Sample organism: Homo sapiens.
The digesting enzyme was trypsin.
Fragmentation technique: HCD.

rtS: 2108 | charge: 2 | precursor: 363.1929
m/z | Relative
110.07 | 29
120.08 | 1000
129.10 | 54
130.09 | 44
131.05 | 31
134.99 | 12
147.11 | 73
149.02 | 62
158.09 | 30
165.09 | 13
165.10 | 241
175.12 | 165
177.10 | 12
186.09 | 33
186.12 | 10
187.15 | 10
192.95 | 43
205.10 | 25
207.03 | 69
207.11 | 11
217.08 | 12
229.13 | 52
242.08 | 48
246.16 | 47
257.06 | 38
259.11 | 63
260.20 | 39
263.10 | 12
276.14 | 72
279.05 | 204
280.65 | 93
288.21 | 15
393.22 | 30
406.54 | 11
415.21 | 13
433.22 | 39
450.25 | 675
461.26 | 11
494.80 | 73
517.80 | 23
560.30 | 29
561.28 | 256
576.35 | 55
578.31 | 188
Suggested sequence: FQGFAR
Match confidence: firm, 99%
Formula: C34H48N10O8; Matched intensity: 65%; From protein: YTH domain-containing protein 1 (YTHDC1, Q96MU7); Location: 409-414; Precursor neutral mass: 724.371 Da; Order taken from the database: none
Assigned peaks:
120.08  immonium F
158.09  y1-NH3
175.12  y1
177.10  int GF-CO
205.10  int GF
229.13  y2-NH3
246.16  y2
259.11  b2-NH3
276.14  b2
393.22  y3
433.22  y4-NH3
450.25  y4
561.28  y5-NH3
578.31  y5